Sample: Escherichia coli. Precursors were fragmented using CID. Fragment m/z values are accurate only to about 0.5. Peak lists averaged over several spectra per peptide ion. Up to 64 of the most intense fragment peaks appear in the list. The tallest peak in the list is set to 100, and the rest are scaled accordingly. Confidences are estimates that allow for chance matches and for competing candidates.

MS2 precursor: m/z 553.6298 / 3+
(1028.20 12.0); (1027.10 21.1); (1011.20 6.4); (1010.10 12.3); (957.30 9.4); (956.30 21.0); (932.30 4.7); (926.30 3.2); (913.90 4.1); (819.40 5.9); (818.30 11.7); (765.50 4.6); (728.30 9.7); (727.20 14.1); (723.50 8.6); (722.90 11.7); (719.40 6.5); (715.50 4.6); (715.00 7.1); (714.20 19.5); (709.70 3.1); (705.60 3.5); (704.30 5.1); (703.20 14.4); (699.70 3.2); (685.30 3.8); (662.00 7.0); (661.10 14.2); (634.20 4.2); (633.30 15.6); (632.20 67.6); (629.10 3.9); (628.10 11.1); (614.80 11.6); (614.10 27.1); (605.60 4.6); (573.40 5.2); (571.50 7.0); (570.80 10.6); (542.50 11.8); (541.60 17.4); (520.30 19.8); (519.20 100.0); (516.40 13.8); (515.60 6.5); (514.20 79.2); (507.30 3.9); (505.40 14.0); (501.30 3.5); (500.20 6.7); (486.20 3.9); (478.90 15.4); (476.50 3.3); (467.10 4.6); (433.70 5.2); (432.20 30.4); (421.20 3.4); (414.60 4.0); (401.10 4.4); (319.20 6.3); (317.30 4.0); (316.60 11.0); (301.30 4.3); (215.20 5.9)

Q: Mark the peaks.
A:
mz,ion
519.20,y5+
514.20,b4+ or b9++
632.20,y6+
432.20,y4+
956.30,b8+
520.30,y5+ M+1
633.30,y6+ M+1
478.90,b8++
703.20,y7+
727.20,b6+
505.40,b9-H2O++
516.40,y10++
722.90,y13++
818.30,y8+
614.80,b11++
628.10,b5+
316.60,y6++
570.80,b10++
957.30,b8+ M+1
319.20,y3+
819.40,y8+ M+1
573.40,y11++
704.30,y7+ M+1
932.30,y9+
401.10,b3+
629.10,b5+ M+1
421.20,b7++

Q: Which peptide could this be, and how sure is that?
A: LTWLNVNDALSIDGK
Probability correct: 0.99

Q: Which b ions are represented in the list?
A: b3, b5, b6, b7, b8, b10 and b11.

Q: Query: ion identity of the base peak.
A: That peak, m/z 519.20, is y5+: the last 5 residues (SIDGK), charge 1+.